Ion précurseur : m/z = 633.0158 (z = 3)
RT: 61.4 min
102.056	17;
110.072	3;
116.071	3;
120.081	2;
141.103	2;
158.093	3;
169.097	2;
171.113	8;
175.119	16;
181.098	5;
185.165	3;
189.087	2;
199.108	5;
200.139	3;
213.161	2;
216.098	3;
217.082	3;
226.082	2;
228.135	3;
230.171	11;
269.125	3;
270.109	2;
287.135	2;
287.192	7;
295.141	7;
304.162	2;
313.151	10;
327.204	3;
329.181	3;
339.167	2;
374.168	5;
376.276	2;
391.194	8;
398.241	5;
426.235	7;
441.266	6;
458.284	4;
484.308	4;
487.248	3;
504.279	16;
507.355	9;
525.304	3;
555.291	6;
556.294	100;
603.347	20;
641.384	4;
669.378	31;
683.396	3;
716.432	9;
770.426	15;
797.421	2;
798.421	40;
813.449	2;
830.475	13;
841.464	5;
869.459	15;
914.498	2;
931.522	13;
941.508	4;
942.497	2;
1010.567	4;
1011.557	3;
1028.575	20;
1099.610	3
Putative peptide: (tmt)-GPGDLEAPTNLVISER
Estimated confidence: near certain
Could also be: none
Monoisotopic mass: 1896.0155 Da
Error: +5.3 ppm
Share of listed intensity explained: 90%
Order not shown by the fragments: P2-G3
Peak assignments: b4 at 556.294; b6 at 798.421; b5 at 669.378; y5 at 603.347; y9 at 1028.575; imm(E) at 102.056; y1 at 175.119; y4 at 504.279; a6 at 770.426; b7 at 869.459; y8 at 931.522; y7 at 830.475; whole tag at 230.171; internal-PTN at 313.151; y6 at 716.432; y3 at 391.194; internal-PT-CO at 171.113; b1 at 287.192; internal-PTN-H2O at 295.141; internal-PTNL at 426.235; b3 at 441.266; internal-PT at 199.108; a7 at 841.464; internal-PT-H2O at 181.098; y3-NH3 at 374.168; y9-H2O at 1010.567; a5 at 641.384; internal-NL at 228.135; internal-NLV at 327.204; internal-TN at 216.098; y10 at 1099.610; y1-NH3 at 158.093; internal-TNL at 329.181; internal-LV-CO at 185.165; internal-SE at 217.082; y9-NH3 at 1011.557; internal-PTNLV at 525.304; y4-NH3 at 487.248; internal-NL-CO at 200.139; y7-NH3 at 813.449; y8-NH3 at 914.498; internal-AP at 169.097; internal-PGD at 270.109; internal-AP-CO at 141.103; y2-NH3 at 287.135; internal-SE-CO at 189.087; internal-LV at 213.161; y2 at 304.162

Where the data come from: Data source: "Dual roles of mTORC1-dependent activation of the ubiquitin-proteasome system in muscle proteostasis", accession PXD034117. The sample originates from Mus musculus. Experimental condition: material: skeletal muscle. Digestion protease: trypsin. Note that the instrument was Q Exactive HF.